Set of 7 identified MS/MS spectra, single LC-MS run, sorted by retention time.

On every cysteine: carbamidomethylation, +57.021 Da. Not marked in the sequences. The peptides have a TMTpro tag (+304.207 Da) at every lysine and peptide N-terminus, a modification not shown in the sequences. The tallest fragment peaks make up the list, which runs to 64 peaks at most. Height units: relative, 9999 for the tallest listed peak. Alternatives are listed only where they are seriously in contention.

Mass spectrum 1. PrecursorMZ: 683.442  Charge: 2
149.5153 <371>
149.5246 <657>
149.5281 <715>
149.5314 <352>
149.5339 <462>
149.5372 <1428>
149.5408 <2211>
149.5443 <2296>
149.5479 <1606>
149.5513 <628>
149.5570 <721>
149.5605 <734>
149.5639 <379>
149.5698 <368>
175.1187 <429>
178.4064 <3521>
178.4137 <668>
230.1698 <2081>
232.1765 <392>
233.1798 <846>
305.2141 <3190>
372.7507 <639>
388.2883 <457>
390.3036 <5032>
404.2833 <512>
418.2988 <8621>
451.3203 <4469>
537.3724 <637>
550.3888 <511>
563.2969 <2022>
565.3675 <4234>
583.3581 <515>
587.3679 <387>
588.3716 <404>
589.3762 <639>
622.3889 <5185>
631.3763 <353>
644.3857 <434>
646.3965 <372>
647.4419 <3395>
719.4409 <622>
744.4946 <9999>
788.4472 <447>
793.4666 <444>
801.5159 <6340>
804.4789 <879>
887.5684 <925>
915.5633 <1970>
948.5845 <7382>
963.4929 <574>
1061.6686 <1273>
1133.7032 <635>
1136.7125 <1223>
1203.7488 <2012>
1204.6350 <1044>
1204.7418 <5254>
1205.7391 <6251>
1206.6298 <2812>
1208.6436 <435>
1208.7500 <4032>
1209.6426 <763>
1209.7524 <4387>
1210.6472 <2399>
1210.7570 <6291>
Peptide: IFGPPVK
Estimated probability: 99%
Lower-ranked matches: -
Modified residues: only the fixed ones
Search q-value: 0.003
Protein match: GMP synthase [glutamine-hydrolyzing] (GMPS, P49915)
Annotated peaks:
149.5153 <371> "unassigned"
149.5246 <657> "unassigned"
149.5281 <715> "unassigned"
149.5314 <352> "unassigned"
149.5339 <462> "unassigned"
149.5372 <1428> "unassigned"
149.5408 <2211> "unassigned"
149.5443 <2296> "unassigned"
149.5479 <1606> "unassigned"
149.5513 <628> "unassigned"
149.5570 <721> "unassigned"
149.5605 <734> "unassigned"
149.5639 <379> "unassigned"
149.5698 <368> "unassigned"
175.1187 <429> "unassigned"
178.4064 <3521> "unassigned"
178.4137 <668> "unassigned"
230.1698 <2081> "unassigned"
232.1765 <392> "unassigned"
233.1798 <846> "unassigned"
305.2141 <3190> "tag ion"
372.7507 <639> "y4++"
388.2883 <457> "unassigned"
390.3036 <5032> "a1"
404.2833 <512> "unassigned"
418.2988 <8621> "b1"
451.3203 <4469> "y1"
537.3724 <637> "a2"
550.3888 <511> "y2"
563.2969 <2022> "unassigned"
565.3675 <4234> "b2"
583.3581 <515> "unassigned"
587.3679 <387> "unassigned"
588.3716 <404> "unassigned"
589.3762 <639> "unassigned"
622.3889 <5185> "b3"
631.3763 <353> "unassigned"
644.3857 <434> "unassigned"
646.3965 <372> "unassigned"
647.4419 <3395> "y3"
719.4409 <622> "b4"
744.4946 <9999> "y4"
788.4472 <447> "unassigned"
793.4666 <444> "unassigned"
801.5159 <6340> "y5"
804.4789 <879> "unassigned"
887.5684 <925> "a6"
915.5633 <1970> "b6"
948.5845 <7382> "y6"
963.4929 <574> "unassigned"
1061.6686 <1273> "unassigned"
1133.7032 <635> "unassigned"
1136.7125 <1223> "unassigned"
1203.7488 <2012> "unassigned"
1204.6350 <1044> "unassigned"
1204.7418 <5254> "unassigned"
1205.7391 <6251> "unassigned"
1206.6298 <2812> "unassigned"
1208.6436 <435> "unassigned"
1208.7500 <4032> "unassigned"
1209.6426 <763> "unassigned"
1209.7524 <4387> "unassigned"
1210.6472 <2399> "unassigned"
1210.7570 <6291> "unassigned"

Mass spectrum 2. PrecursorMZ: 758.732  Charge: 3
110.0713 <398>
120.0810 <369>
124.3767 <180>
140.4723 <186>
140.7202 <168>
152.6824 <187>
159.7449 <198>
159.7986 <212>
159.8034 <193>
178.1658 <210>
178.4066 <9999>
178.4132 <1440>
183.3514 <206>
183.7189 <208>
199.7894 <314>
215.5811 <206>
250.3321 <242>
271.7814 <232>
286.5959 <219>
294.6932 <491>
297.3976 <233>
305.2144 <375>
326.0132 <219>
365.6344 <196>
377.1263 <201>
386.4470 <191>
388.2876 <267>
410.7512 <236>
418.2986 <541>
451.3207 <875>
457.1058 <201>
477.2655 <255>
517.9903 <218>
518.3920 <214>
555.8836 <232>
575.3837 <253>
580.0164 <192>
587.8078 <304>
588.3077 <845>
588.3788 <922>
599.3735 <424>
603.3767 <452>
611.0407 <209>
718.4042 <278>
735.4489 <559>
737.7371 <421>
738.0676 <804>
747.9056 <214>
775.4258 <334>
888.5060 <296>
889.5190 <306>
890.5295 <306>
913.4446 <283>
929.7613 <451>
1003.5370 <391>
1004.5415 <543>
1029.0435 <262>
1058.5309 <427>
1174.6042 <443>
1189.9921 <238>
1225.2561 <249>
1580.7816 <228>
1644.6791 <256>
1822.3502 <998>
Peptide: LGQN[+0.9840]GLDNGFAM[+15.9949]FHK
Estimated probability: 99%
Lower-ranked matches: -
Modified residues: deamidation on N4 and oxidation on M12
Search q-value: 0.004
Protein match: Peroxisomal acyl-coenzyme A oxidase 3 (ACOX3, O15254)
Annotated peaks:
110.0713 <398> "imm H"
120.0810 <369> "imm F"
124.3767 <180> "unassigned"
140.4723 <186> "unassigned"
140.7202 <168> "unassigned"
152.6824 <187> "unassigned"
159.7449 <198> "unassigned"
159.7986 <212> "unassigned"
159.8034 <193> "unassigned"
178.1658 <210> "unassigned"
178.4066 <9999> "unassigned"
178.4132 <1440> "unassigned"
183.3514 <206> "unassigned"
183.7189 <208> "unassigned"
199.7894 <314> "unassigned"
215.5811 <206> "unassigned"
250.3321 <242> "unassigned"
271.7814 <232> "unassigned"
286.5959 <219> "unassigned"
294.6932 <491> "y2++"
297.3976 <233> "unassigned"
305.2144 <375> "tag ion"
326.0132 <219> "unassigned"
365.6344 <196> "unassigned"
377.1263 <201> "unassigned"
386.4470 <191> "unassigned"
388.2876 <267> "unassigned"
410.7512 <236> "unassigned"
418.2986 <541> "b1"
451.3207 <875> "y1"
457.1058 <201> "unassigned"
477.2655 <255> "y5++"
517.9903 <218> "unassigned"
518.3920 <214> "unassigned"
555.8836 <232> "unassigned"
575.3837 <253> "a3"
580.0164 <192> "unassigned"
587.8078 <304> "unassigned"
588.3077 <845> "unassigned"
588.3788 <922> "y2"
599.3735 <424> "unassigned"
603.3767 <452> "b3"
611.0407 <209> "unassigned"
718.4042 <278> "b4"
735.4489 <559> "y3"
737.7371 <421> "unassigned"
738.0676 <804> "unassigned"
747.9056 <214> "unassigned"
775.4258 <334> "b5"
888.5060 <296> "b6"
889.5190 <306> "y5-CH4SO"
890.5295 <306> "y5-CH4SO isotope"
913.4446 <283> "unassigned"
929.7613 <451> "unassigned"
1003.5370 <391> "b7"
1004.5415 <543> "unassigned"
1029.0435 <262> "unassigned"
1058.5309 <427> "unassigned"
1174.6042 <443> "b9"
1189.9921 <238> "unassigned"
1225.2561 <249> "unassigned"
1580.7816 <228> "unassigned"
1644.6791 <256> "unassigned"
1822.3502 <998> "unassigned"

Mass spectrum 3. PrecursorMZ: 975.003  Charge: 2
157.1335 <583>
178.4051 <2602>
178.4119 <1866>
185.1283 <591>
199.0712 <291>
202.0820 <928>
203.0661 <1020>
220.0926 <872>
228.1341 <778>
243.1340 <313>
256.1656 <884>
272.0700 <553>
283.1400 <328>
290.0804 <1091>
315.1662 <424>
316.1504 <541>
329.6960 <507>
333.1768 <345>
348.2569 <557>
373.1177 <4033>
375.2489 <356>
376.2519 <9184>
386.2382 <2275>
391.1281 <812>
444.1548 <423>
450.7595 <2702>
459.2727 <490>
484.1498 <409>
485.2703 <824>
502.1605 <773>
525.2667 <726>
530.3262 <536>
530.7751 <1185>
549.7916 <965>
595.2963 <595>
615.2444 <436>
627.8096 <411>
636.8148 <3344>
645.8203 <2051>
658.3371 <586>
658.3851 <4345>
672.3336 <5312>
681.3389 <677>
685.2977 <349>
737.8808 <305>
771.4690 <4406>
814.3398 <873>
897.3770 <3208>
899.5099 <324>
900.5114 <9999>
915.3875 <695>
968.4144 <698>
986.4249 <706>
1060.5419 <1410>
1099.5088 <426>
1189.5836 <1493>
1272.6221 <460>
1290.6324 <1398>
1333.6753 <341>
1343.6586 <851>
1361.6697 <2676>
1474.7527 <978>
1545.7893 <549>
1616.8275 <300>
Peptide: APGQLECETAIAALNS
Estimated probability: 99%
Lower-ranked matches: -
Modified residues: only the fixed ones
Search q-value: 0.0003
Protein match: Talin-1 (TLN1, Q9Y490)
Annotated peaks:
157.1335 <583> "int(AI-CO)"
178.4051 <2602> "unassigned"
178.4119 <1866> "unassigned"
185.1283 <591> "int(AI)"
199.0712 <291> "unassigned"
202.0820 <928> "y2-H2O"
203.0661 <1020> "y2-NH3"
220.0926 <872> "y2"
228.1341 <778> "int(LN)"
243.1340 <313> "int(LE)"
256.1656 <884> "int(AIA)"
272.0700 <553> "int(EC-H2O)"
283.1400 <328> "int(PGQ)"
290.0804 <1091> "int(EC)"
315.1662 <424> "y3-H2O"
316.1504 <541> "y3-NH3"
329.6960 <507> "unassigned"
333.1768 <345> "y3"
348.2569 <557> "a1"
373.1177 <4033> "int(CET-H2O)"
375.2489 <356> "unassigned"
376.2519 <9184> "b1"
386.2382 <2275> "unassigned"
391.1281 <812> "int(CET)"
444.1548 <423> "unassigned"
450.7595 <2702> "unassigned"
459.2727 <490> "unassigned"
484.1498 <409> "unassigned"
485.2703 <824> "unassigned"
502.1605 <773> "unassigned"
525.2667 <726> "int(PGQLE)"
530.3262 <536> "b3"
530.7751 <1185> "unassigned"
549.7916 <965> "unassigned"
595.2963 <595> "unassigned"
615.2444 <436> "unassigned"
627.8096 <411> "unassigned"
636.8148 <3344> "unassigned"
645.8203 <2051> "unassigned"
658.3371 <586> "unassigned"
658.3851 <4345> "b4"
672.3336 <5312> "unassigned"
681.3389 <677> "unassigned"
685.2977 <349> "int(PGQLEC)"
737.8808 <305> "unassigned"
771.4690 <4406> "b5"
814.3398 <873> "unassigned"
897.3770 <3208> "unassigned"
899.5099 <324> "unassigned"
900.5114 <9999> "b6"
915.3875 <695> "unassigned"
968.4144 <698> "unassigned"
986.4249 <706> "unassigned"
1060.5419 <1410> "b7"
1099.5088 <426> "unassigned"
1189.5836 <1493> "b8"
1272.6221 <460> "b9-H2O"
1290.6324 <1398> "b9"
1333.6753 <341> "a10"
1343.6586 <851> "b10-H2O"
1361.6697 <2676> "b10"
1474.7527 <978> "b11"
1545.7893 <549> "b12"
1616.8275 <300> "b13"

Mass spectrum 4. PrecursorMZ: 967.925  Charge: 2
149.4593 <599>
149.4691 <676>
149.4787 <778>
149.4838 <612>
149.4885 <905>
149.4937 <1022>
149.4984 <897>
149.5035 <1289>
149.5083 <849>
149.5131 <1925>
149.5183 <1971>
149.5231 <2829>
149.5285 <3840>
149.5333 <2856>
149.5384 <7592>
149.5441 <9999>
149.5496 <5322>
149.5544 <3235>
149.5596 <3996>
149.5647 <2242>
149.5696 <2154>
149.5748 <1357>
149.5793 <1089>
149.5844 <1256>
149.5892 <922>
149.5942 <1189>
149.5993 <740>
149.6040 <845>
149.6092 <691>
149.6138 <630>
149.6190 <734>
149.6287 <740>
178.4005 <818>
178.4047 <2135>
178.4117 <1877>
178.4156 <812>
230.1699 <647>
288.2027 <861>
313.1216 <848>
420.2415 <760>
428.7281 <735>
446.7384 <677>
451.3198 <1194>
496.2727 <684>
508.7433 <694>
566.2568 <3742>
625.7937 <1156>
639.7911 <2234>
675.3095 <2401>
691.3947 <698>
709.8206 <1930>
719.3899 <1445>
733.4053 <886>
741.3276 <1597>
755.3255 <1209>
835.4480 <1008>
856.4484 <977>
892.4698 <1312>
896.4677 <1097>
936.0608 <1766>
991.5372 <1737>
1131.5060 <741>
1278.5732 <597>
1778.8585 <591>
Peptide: DEGLHCDFACLM[+15.9949]F
Estimated probability: 90%
Lower-ranked matches: -
Modified residues: oxidation on M12
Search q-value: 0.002
Annotated peaks:
149.4593 <599> "unassigned"
149.4691 <676> "unassigned"
149.4787 <778> "unassigned"
149.4838 <612> "unassigned"
149.4885 <905> "unassigned"
149.4937 <1022> "unassigned"
149.4984 <897> "unassigned"
149.5035 <1289> "unassigned"
149.5083 <849> "unassigned"
149.5131 <1925> "unassigned"
149.5183 <1971> "unassigned"
149.5231 <2829> "unassigned"
149.5285 <3840> "unassigned"
149.5333 <2856> "unassigned"
149.5384 <7592> "unassigned"
149.5441 <9999> "unassigned"
149.5496 <5322> "unassigned"
149.5544 <3235> "unassigned"
149.5596 <3996> "unassigned"
149.5647 <2242> "unassigned"
149.5696 <2154> "unassigned"
149.5748 <1357> "unassigned"
149.5793 <1089> "unassigned"
149.5844 <1256> "unassigned"
149.5892 <922> "unassigned"
149.5942 <1189> "unassigned"
149.5993 <740> "unassigned"
149.6040 <845> "unassigned"
149.6092 <691> "unassigned"
149.6138 <630> "unassigned"
149.6190 <734> "unassigned"
149.6287 <740> "unassigned"
178.4005 <818> "unassigned"
178.4047 <2135> "unassigned"
178.4117 <1877> "unassigned"
178.4156 <812> "unassigned"
230.1699 <647> "unassigned"
288.2027 <861> "unassigned"
313.1216 <848> "y2"
420.2415 <760> "b1"
428.7281 <735> "unassigned"
446.7384 <677> "unassigned"
451.3198 <1194> "unassigned"
496.2727 <684> "unassigned"
508.7433 <694> "b6++"
566.2568 <3742> "b7++"
625.7937 <1156> "unassigned"
639.7911 <2234> "b8++"
675.3095 <2401> "b9++"
691.3947 <698> "a4"
709.8206 <1930> "unassigned"
719.3899 <1445> "b4"
733.4053 <886> "unassigned"
741.3276 <1597> "unassigned"
755.3255 <1209> "b10++"
835.4480 <1008> "unassigned"
856.4484 <977> "b5"
892.4698 <1312> "unassigned"
896.4677 <1097> "unassigned"
936.0608 <1766> "unassigned"
991.5372 <1737> "unassigned"
1131.5060 <741> "b7"
1278.5732 <597> "b8"
1778.8585 <591> "unassigned"

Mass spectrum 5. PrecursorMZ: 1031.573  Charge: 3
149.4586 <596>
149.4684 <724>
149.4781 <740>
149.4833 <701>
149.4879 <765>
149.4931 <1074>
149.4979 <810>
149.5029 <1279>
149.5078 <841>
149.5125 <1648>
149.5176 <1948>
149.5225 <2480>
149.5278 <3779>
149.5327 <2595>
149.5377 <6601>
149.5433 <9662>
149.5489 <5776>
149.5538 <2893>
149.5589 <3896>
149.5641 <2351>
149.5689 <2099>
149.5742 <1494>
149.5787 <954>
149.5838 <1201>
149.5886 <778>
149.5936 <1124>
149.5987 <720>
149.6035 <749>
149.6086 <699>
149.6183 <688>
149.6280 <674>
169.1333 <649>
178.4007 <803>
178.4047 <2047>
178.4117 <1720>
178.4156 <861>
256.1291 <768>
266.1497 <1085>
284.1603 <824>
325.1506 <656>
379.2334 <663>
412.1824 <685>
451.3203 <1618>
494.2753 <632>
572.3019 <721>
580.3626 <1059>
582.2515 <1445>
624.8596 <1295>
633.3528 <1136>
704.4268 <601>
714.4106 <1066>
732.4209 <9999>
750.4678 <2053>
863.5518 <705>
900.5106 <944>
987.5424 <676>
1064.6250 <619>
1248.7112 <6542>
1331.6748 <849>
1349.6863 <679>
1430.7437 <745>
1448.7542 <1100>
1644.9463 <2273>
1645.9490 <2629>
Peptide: PGSSVPASSSSTVPVSLPSGGSLGLEK
Estimated probability: 90%
Lower-ranked matches: -
Modified residues: only the fixed ones
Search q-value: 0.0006
Protein match: Nuclear pore complex protein Nup153 (NUP153, P49790)
Annotated peaks:
149.4586 <596> "unassigned"
149.4684 <724> "unassigned"
149.4781 <740> "unassigned"
149.4833 <701> "unassigned"
149.4879 <765> "unassigned"
149.4931 <1074> "unassigned"
149.4979 <810> "unassigned"
149.5029 <1279> "unassigned"
149.5078 <841> "unassigned"
149.5125 <1648> "unassigned"
149.5176 <1948> "unassigned"
149.5225 <2480> "unassigned"
149.5278 <3779> "unassigned"
149.5327 <2595> "unassigned"
149.5377 <6601> "unassigned"
149.5433 <9662> "unassigned"
149.5489 <5776> "unassigned"
149.5538 <2893> "unassigned"
149.5589 <3896> "unassigned"
149.5641 <2351> "unassigned"
149.5689 <2099> "unassigned"
149.5742 <1494> "unassigned"
149.5787 <954> "unassigned"
149.5838 <1201> "unassigned"
149.5886 <778> "unassigned"
149.5936 <1124> "unassigned"
149.5987 <720> "unassigned"
149.6035 <749> "unassigned"
149.6086 <699> "unassigned"
149.6183 <688> "unassigned"
149.6280 <674> "unassigned"
169.1333 <649> "unassigned"
178.4007 <803> "unassigned"
178.4047 <2047> "unassigned"
178.4117 <1720> "unassigned"
178.4156 <861> "unassigned"
256.1291 <768> "int(PAS)"
266.1497 <1085> "int(SVP-H2O)"
284.1603 <824> "int(SVP)"
325.1506 <656> "unassigned"
379.2334 <663> "unassigned"
412.1824 <685> "unassigned"
451.3203 <1618> "y1"
494.2753 <632> "unassigned"
572.3019 <721> "unassigned"
580.3626 <1059> "y2"
582.2515 <1445> "unassigned"
624.8596 <1295> "y10++"
633.3528 <1136> "b4"
704.4268 <601> "a5"
714.4106 <1066> "b5-H2O"
732.4209 <9999> "b5"
750.4678 <2053> "y4"
863.5518 <705> "y5"
900.5106 <944> "b7"
987.5424 <676> "b8"
1064.6250 <619> "y8"
1248.7112 <6542> "y10"
1331.6748 <849> "b12-H2O"
1349.6863 <679> "b12"
1430.7437 <745> "b13-H2O"
1448.7542 <1100> "b13"
1644.9463 <2273> "y14"
1645.9490 <2629> "y14 isotope"

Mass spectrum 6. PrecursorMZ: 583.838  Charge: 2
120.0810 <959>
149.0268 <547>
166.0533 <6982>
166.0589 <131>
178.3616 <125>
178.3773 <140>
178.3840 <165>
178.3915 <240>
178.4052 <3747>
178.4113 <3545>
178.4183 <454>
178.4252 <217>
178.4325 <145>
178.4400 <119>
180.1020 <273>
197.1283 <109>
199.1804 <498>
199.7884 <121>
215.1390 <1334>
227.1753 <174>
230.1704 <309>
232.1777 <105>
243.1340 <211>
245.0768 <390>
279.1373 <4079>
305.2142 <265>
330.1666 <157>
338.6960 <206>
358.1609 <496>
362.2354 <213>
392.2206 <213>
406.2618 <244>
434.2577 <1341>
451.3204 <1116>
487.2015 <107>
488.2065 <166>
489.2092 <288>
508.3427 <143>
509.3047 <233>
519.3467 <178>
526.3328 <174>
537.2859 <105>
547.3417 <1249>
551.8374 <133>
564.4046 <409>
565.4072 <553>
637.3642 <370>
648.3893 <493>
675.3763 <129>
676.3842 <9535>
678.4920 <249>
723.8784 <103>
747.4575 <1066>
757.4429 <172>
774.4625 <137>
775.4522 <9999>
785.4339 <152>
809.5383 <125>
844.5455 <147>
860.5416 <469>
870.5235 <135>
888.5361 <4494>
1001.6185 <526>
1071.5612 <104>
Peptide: ELEVLLM[+15.9949]
Estimated probability: 99%
Lower-ranked matches: -
Modified residues: oxidation on M7
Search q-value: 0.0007
Protein match: Large ribosomal subunit protein eL32 (RPL32, P62910)
Annotated peaks:
120.0810 <959> "unassigned"
149.0268 <547> "unassigned"
166.0533 <6982> "y1"
166.0589 <131> "unassigned"
178.3616 <125> "unassigned"
178.3773 <140> "unassigned"
178.3840 <165> "unassigned"
178.3915 <240> "unassigned"
178.4052 <3747> "unassigned"
178.4113 <3545> "unassigned"
178.4183 <454> "unassigned"
178.4252 <217> "unassigned"
178.4325 <145> "unassigned"
178.4400 <119> "unassigned"
180.1020 <273> "unassigned"
197.1283 <109> "unassigned"
199.1804 <498> "int(LL-CO)"
199.7884 <121> "unassigned"
215.1390 <1334> "y2-CH4SO"
227.1753 <174> "int(LL)"
230.1704 <309> "unassigned"
232.1777 <105> "unassigned"
243.1340 <211> "int(LE)"
245.0768 <390> "unassigned"
279.1373 <4079> "y2"
305.2142 <265> "tag ion"
330.1666 <157> "unassigned"
338.6960 <206> "unassigned"
358.1609 <496> "unassigned"
362.2354 <213> "unassigned"
392.2206 <213> "y3"
406.2618 <244> "a1"
434.2577 <1341> "b1"
451.3204 <1116> "unassigned"
487.2015 <107> "unassigned"
488.2065 <166> "unassigned"
489.2092 <288> "unassigned"
508.3427 <143> "unassigned"
509.3047 <233> "unassigned"
519.3467 <178> "a2"
526.3328 <174> "unassigned"
537.2859 <105> "unassigned"
547.3417 <1249> "b2"
551.8374 <133> "parent-CH4SO++"
564.4046 <409> "unassigned"
565.4072 <553> "unassigned"
637.3642 <370> "unassigned"
648.3893 <493> "a3"
675.3763 <129> "unassigned"
676.3842 <9535> "b3"
678.4920 <249> "unassigned"
723.8784 <103> "unassigned"
747.4575 <1066> "a4"
757.4429 <172> "b4-H2O"
774.4625 <137> "unassigned"
775.4522 <9999> "b4"
785.4339 <152> "unassigned"
809.5383 <125> "unassigned"
844.5455 <147> "unassigned"
860.5416 <469> "a5"
870.5235 <135> "b5-H2O"
888.5361 <4494> "b5"
1001.6185 <526> "b6"
1071.5612 <104> "unassigned"

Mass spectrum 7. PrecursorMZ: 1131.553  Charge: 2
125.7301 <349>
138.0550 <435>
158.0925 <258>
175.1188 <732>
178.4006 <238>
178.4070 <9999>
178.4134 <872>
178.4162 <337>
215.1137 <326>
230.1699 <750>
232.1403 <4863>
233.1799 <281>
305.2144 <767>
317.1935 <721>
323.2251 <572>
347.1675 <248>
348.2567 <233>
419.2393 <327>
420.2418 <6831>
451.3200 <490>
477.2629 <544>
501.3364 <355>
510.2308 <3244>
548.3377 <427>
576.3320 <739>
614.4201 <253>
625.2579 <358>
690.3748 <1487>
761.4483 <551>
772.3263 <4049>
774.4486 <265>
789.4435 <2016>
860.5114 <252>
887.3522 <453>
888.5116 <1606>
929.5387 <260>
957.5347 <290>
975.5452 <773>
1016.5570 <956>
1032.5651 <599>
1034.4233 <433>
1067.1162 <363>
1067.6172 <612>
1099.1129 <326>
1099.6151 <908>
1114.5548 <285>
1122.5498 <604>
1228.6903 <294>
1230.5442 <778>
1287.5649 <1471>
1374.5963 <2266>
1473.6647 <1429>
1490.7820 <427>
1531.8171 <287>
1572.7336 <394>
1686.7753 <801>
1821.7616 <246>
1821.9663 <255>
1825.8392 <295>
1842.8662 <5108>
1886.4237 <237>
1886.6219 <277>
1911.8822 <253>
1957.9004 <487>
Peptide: N[+0.9840]GVNVVSGPVFDFDYDGR
Estimated probability: 99%
Lower-ranked matches: -
Modified residues: deamidation on N1
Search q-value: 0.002
Protein match: Ectonucleotide pyrophosphatase/phosphodiesterase family member 1 (ENPP1, P22413)
Annotated peaks:
125.7301 <349> "unassigned"
138.0550 <435> "unassigned"
158.0925 <258> "y1-NH3"
175.1188 <732> "y1"
178.4006 <238> "unassigned"
178.4070 <9999> "unassigned"
178.4134 <872> "unassigned"
178.4162 <337> "unassigned"
215.1137 <326> "y2-NH3"
230.1699 <750> "unassigned"
232.1403 <4863> "y2"
233.1799 <281> "unassigned"
305.2144 <767> "tag ion"
317.1935 <721> "unassigned"
323.2251 <572> "unassigned"
347.1675 <248> "y3"
348.2567 <233> "unassigned"
419.2393 <327> "unassigned"
420.2418 <6831> "b1"
451.3200 <490> "unassigned"
477.2629 <544> "b2"
501.3364 <355> "unassigned"
510.2308 <3244> "y4"
548.3377 <427> "a3"
576.3320 <739> "b3"
614.4201 <253> "unassigned"
625.2579 <358> "y5"
690.3748 <1487> "b4"
761.4483 <551> "a5"
772.3263 <4049> "y6"
774.4486 <265> "unassigned"
789.4435 <2016> "b5"
860.5114 <252> "a6"
887.3522 <453> "y7"
888.5116 <1606> "b6"
929.5387 <260> "unassigned"
957.5347 <290> "b7-H2O"
975.5452 <773> "b7"
1016.5570 <956> "unassigned"
1032.5651 <599> "b8"
1034.4233 <433> "y8"
1067.1162 <363> "unassigned"
1067.6172 <612> "unassigned"
1099.1129 <326> "unassigned"
1099.6151 <908> "unassigned"
1114.5548 <285> "unassigned"
1122.5498 <604> "parent-H2O++"
1228.6903 <294> "b10"
1230.5442 <778> "y10"
1287.5649 <1471> "y11"
1374.5963 <2266> "y12"
1473.6647 <1429> "y13"
1490.7820 <427> "b12"
1531.8171 <287> "unassigned"
1572.7336 <394> "y14"
1686.7753 <801> "y15"
1821.7616 <246> "unassigned"
1821.9663 <255> "unassigned"
1825.8392 <295> "y17-NH3"
1842.8662 <5108> "y17"
1886.4237 <237> "unassigned"
1886.6219 <277> "unassigned"
1911.8822 <253> "unassigned"
1957.9004 <487> "unassigned"

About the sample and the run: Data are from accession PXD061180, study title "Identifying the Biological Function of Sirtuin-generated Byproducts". Species sampled: Homo sapiens. The study asks whether O-acetyl-ADP-ribose, a byproduct of sirtuin deacetylation, and related metabolites bind proteins. HCT116 cell lysates were treated with water or each metabolite, heated over a temperature gradient, and the soluble proteome was quantified in one TMTpro multiplex using a proteome integral solubility (PISA) assay. The runs are basic reversed-phase fractions of that single multiplex. Experimental condition: strain: HCT116; material: cell lysate; extract: soluble fraction after 48-58 °C heat gradient; multiplexed treatments: water control, O-acetyl-ADP-ribose, ADP-ribose, nicotinamide, NAD, AMP (1 mM each). Digestion: trypsin. Mass spectrometer: Orbitrap Fusion Lumos. Fragmentation method: HCD.